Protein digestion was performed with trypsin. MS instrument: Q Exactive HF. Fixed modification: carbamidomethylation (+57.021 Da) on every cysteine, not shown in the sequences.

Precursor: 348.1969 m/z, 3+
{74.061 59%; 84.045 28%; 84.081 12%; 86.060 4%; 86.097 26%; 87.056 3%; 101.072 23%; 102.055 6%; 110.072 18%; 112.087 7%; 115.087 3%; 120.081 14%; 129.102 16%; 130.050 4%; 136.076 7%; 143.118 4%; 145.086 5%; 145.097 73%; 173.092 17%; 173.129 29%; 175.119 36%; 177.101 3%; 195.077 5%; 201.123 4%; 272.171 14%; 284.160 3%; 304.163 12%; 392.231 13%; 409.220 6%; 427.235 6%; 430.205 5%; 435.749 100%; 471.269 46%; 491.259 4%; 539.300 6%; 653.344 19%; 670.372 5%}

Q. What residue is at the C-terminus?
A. Arginine [R].

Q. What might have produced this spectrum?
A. TASLNQRPR, probability 99%

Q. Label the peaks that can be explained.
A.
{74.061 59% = a1+; 84.045 28% = imm. Q-NH3; 84.081 12% = ?; 86.060 4% = ?; 86.097 26% = imm. L/I; 87.056 3% = imm. N; 101.072 23% = imm. Q; 102.055 6% = ?; 110.072 18% = ?; 112.087 7% = imm. R-NH3; 115.087 3% = ?; 120.081 14% = ?; 129.102 16% = ?; 130.050 4% = ?; 136.076 7% = ?; 143.118 4% = ?; 145.086 5% = ?; 145.097 73% = a2+; 173.092 17% = b2+; 173.129 29% = SL-CO internal; 175.119 36% = y1+; 177.101 3% = ?; 195.077 5% = ?; 201.123 4% = SL internal; 272.171 14% = y2+; 284.160 3% = ?; 304.163 12% = ?; 392.231 13% = y6++; 409.220 6% = ?; 427.235 6% = y7-NH3++; 430.205 5% = ?; 435.749 100% = y7++; 471.269 46% = y8++; 491.259 4% = ?; 539.300 6% = y4-NH3+; 653.344 19% = y5-NH3+; 670.372 5% = y5+}

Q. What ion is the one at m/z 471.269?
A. m/z 471.269, ion y8++, the last 8 residues (ASLNQRPR), charge 2+.

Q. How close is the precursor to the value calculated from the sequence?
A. Using the theoretical m/z of 348.1966, one obtains an error of +0.9 ppm.

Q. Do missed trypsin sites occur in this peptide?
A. No.

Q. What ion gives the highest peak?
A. m/z 435.749 is labelled y7++, which refers to the last 7 residues (SLNQRPR), charge 2+.